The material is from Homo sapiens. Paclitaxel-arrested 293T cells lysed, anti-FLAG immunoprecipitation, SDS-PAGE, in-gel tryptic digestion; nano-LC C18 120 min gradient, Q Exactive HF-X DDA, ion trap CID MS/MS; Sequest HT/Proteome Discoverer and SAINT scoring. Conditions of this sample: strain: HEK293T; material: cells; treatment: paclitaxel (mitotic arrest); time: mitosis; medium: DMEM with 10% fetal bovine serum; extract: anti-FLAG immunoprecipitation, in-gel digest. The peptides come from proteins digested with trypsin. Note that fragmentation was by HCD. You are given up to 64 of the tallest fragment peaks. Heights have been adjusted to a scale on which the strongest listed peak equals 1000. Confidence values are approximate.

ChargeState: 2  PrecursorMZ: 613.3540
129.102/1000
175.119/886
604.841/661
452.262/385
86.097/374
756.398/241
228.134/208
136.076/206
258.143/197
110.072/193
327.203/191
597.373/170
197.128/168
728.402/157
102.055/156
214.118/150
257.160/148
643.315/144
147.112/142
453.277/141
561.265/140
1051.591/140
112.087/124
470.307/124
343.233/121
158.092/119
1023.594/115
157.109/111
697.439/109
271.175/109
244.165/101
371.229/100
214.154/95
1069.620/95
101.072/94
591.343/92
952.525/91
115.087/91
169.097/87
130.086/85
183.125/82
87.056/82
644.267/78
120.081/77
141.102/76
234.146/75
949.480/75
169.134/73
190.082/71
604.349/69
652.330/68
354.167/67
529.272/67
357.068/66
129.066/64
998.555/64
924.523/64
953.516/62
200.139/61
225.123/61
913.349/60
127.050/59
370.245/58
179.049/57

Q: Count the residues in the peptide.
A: It has 11 residues.

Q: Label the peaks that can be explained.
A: 175.119 [y1 +R]; 470.307 [y4 +PVV]; 697.439 [y6 +NI]; 998.555 [y9 +ATE]; 529.272 [b5]; 643.315 [b6 +N]; 756.398 [b7 +I]; 952.525 [b9 +PV]; 1051.591 [b10 +V]; 157.109 [y1-H2O]; 158.092 [y1-NH3]; 257.160 [y2-NH3]; 453.277 [y4-NH3]; 728.402 [a7]; 924.523 [a9]; 1023.594 [a10]; 604.349 [precursor-H2O 2+]; 604.841 [precursor-NH3 2+]; 86.097 [L/I immonium]; 87.056 [N immonium]; 102.055 [E immonium]; 112.087 [R-NH3 immonium]

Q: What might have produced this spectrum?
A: RAATENIPVVR
Probability correct: 0.99

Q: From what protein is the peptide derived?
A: Parafibromin (CDC73, Q6P1J9), residues 77 to 87.

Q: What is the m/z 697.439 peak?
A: The annotation at m/z 697.439 is y6, which stands for the last 6 residues (NIPVVR), charge 1+.